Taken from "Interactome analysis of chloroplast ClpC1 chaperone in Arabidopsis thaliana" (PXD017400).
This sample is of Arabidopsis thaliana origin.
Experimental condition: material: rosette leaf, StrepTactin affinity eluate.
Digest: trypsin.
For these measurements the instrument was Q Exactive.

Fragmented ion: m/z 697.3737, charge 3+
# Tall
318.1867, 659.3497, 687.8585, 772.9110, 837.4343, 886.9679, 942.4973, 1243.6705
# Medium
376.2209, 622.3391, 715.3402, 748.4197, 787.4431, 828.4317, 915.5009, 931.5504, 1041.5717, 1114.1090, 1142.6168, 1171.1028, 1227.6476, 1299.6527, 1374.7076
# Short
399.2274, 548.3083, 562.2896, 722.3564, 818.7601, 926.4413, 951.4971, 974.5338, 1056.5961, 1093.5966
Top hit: FGIVEGLMTTVH[+57.0215]SITATQK
Confidence: 90%
Runners-up: none
PTMs: carbamidomethylation on H12
Chemical formula: C92H152N24O29S
Calculated monoisotopic mass: 2089.0878 Da
Bond coverage: 11 of 18
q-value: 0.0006
Observed mass: 2089.099 Da
Order not shown by the fragments: F1-I3, G6-L7, S13-I14, T15-A16, T17-K19
Annotation:
376.2209,y3
548.3083,y5
748.4197,y7
942.4973,y8
1041.5717,y9
1142.6168,y10
1243.6705,y11
622.3391,y11²⁺
1374.7076,y12
687.8585,y12²⁺
772.9110,y14²⁺
837.4343,y15²⁺
886.9679,y16²⁺
828.4317,y15-H2O²⁺
399.2274,internal GIVE